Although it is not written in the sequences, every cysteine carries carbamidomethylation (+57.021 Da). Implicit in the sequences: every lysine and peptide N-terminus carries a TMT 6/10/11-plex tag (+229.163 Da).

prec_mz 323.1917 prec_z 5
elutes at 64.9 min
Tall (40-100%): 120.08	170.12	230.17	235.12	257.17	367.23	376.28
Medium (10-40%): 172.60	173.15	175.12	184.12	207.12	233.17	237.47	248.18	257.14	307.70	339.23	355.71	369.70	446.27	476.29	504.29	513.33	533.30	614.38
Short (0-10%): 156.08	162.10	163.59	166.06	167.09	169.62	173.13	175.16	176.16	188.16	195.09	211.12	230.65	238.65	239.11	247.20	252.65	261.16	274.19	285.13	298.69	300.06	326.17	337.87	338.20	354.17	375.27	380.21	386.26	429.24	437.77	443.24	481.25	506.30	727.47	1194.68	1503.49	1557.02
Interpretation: HHPHFLTHK (confidence 0.99)
Modifications: only the fixed ones
Formula: C70[13C]8H116N20[15N]2O15
Calculated monoisotopic mass: 1610.9200 Da
Explained intensity: 67%
Bonds covered: 8 of 8
Source protein: Unconventional myosin-Ic (MYO1C, O00159)
Position in protein: 519-527
Taxon: Homo sapiens
Order not shown by the fragments: none
Assigned peaks: 376.28 y1, 513.33 y2, 257.17 y2²⁺, 614.38 y3, 307.70 y3²⁺, 727.47 y4, 437.77 y5²⁺, 506.30 y6²⁺, 337.87 y6³⁺, 367.23 b1, 184.12 b1²⁺, 504.29 b2, 252.65 b2²⁺, 369.70 b4²⁺, 443.24 b5²⁺, 298.69 y3-H2O²⁺, 339.23 a1, 476.29 a2, 207.12 internal-HP-CO, 211.12 internal-TH-CO, 233.17 internal-FL-CO, 235.12 internal-HP, 239.11 internal-TH, 257.14 internal-HF-CO, 261.16 internal-FL, 285.13 internal-HF, 120.08 immonium F, 230.17 intact tag

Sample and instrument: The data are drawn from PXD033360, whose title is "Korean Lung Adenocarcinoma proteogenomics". Species sampled: Homo sapiens. Conditions of this sample: material: lung tissue; clinical group: never-smoker lung adenocarcinoma without EGFR or ALK alteration; extract: tryptic peptides, high-pH reversed-phase fraction, global proteome; fraction: 10. Protein cleavage by trypsin. Tandem mass spectra were obtained on Q Exactive by means of HCD fragmentation.